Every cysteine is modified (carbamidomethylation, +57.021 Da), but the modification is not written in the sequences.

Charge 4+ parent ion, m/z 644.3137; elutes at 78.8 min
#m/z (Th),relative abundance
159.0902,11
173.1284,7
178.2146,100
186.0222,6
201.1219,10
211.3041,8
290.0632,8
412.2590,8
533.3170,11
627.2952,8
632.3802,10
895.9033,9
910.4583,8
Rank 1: TK[GG]EIEQVYRQDCETFGMVVK (55%)
Precursor neutral mass: 2573.226 Da
Fragment matches:
| m/z | ion |
|---|---|
| 173.1284 | y3^2 |
| 533.3170 | y5 |
| 910.4583 | y8 |

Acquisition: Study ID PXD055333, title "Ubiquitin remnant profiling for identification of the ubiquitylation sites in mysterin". Taxon: Homo sapiens. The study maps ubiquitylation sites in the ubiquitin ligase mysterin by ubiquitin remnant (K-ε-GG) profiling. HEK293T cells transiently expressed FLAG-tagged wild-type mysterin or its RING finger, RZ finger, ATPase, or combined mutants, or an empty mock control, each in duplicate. Recorded for this sample: strain: HEK293T; material: cells; genotype: mysterin RZ finger mutant (H4509A) overexpression; extract: K-ε-GG ubiquitin remnant peptide enrichment. Proteins were proteolysed with trypsin. Which instrument and fragmentation? Orbitrap Fusion Lumos and HCD.